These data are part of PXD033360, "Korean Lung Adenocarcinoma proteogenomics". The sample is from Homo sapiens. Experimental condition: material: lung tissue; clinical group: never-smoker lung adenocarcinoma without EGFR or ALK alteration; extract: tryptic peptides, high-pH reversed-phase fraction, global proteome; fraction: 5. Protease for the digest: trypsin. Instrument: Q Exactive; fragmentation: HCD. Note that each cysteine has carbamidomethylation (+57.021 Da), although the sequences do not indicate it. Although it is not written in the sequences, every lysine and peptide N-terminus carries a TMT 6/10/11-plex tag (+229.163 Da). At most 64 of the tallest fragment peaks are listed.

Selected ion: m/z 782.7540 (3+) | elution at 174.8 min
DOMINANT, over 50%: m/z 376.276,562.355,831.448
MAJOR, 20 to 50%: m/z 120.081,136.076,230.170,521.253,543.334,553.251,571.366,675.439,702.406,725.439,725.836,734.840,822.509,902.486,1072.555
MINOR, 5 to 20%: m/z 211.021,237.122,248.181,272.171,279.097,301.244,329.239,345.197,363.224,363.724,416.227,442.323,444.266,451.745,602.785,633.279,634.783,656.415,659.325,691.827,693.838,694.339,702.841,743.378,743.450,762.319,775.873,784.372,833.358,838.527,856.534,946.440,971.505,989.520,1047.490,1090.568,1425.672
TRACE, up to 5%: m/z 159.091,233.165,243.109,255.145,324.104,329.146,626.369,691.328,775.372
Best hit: VLEMEASTYDGVFIWK
Probability correct: 0.99
Molecular formula: C104[13C]8H170N20[15N]2O30S | Theoretical neutral mass: 2345.2383 Da | Share of listed intensity explained: 57% | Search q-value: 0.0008 | Protein match: TNF receptor-associated factor 2 (TRAF2, Q12933) | Protein's organism: Homo sapiens | Order not fixed by the main ion series: Y9-G11
Fragment annotation: 120.081 = F immonium, 136.076 = Y immonium, 159.091 = W immonium, 230.170 = cleaved tag, 279.097 = internal-YD, 301.244 = a1, 329.239 = b1, 376.276 = y1, 442.323 = b2, 562.355 = y2, 571.366 = b3, 675.439 = y3, 702.406 = b4, 822.509 = y4, 831.448 = b5, 902.486 = b6, 971.505 = b7-H2O, 989.520 = b7, 1072.555 = b8-H2O, 1090.568 = b8, 1425.672 = b11